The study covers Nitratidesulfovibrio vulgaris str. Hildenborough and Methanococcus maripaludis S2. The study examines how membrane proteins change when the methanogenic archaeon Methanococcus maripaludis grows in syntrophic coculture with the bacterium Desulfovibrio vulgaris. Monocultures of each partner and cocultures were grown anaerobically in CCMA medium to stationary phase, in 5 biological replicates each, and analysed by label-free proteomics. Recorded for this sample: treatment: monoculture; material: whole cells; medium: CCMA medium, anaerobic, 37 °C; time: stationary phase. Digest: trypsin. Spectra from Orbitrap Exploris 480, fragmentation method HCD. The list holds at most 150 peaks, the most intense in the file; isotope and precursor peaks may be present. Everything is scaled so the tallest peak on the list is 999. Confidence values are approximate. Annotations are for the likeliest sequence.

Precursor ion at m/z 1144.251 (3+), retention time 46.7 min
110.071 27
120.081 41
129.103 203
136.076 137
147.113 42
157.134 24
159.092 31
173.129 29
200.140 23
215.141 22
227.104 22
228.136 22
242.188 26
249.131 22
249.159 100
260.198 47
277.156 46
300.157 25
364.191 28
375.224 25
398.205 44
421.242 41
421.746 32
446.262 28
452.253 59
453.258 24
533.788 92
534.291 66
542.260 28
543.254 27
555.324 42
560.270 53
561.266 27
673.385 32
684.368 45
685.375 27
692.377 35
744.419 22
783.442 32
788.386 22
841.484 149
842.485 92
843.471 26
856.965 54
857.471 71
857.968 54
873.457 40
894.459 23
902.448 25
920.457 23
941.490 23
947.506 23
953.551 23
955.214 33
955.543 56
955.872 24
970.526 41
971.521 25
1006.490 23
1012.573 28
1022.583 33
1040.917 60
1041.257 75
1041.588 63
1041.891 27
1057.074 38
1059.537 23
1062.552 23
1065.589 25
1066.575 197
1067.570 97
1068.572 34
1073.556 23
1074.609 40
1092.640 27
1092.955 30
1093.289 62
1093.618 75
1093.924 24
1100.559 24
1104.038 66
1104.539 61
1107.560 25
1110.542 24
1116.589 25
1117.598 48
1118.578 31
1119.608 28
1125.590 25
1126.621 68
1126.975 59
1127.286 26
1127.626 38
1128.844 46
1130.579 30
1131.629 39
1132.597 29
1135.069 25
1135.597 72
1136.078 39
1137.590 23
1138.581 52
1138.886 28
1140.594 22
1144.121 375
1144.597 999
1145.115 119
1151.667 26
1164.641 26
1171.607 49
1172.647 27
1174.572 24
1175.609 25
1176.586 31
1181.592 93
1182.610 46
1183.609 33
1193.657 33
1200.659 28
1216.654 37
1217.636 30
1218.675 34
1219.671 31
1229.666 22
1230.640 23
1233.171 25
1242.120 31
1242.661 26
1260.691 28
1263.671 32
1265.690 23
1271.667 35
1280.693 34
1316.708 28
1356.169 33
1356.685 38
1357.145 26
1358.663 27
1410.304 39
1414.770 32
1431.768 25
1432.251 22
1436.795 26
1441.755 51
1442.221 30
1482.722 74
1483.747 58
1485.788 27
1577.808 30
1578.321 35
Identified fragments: 129.103 is y1-H2O | 1066.575 is y9 | 136.076 is Y immonium | 249.159 is a2 | 1067.570 is y9 isotope | 1181.592 is y10 | 533.788 is y9++ | 1482.722 is y13 | 534.291 is y9++ isotope | 1138.581 is parent-NH3+++ | 277.156 is b2 | 684.368 is y6 | 147.113 is y1 | 555.324 is y5 | 1578.321 is y28++ isotope | 1068.572 is y9 2nd isotope | 1280.693 is y11 | 1218.675 is b11 | 1356.169 is y24++ | 783.442 is y7 | 159.092 is W immonium | 1219.671 is b11 isotope | 1577.808 is y28++ | 1200.659 is b11-H2O | 364.191 is b3 | 110.071 is H immonium | 685.375 is y6 isotope | 1125.590 is b20++ | 1116.589 is b20-H2O++ | 300.157 is internal IAD | 1174.572 is b21-NH3++ | 920.457 is y16-H2O++ | 1432.251 is y26-H2O++
Top candidate: YISWGIADALKPEELYVSDVDPWVEHATVK, 0.45 / YLSWGIADALKPEELYVSDVDPWVEHATVK, 0.45
Observed mass: 3429.731 Da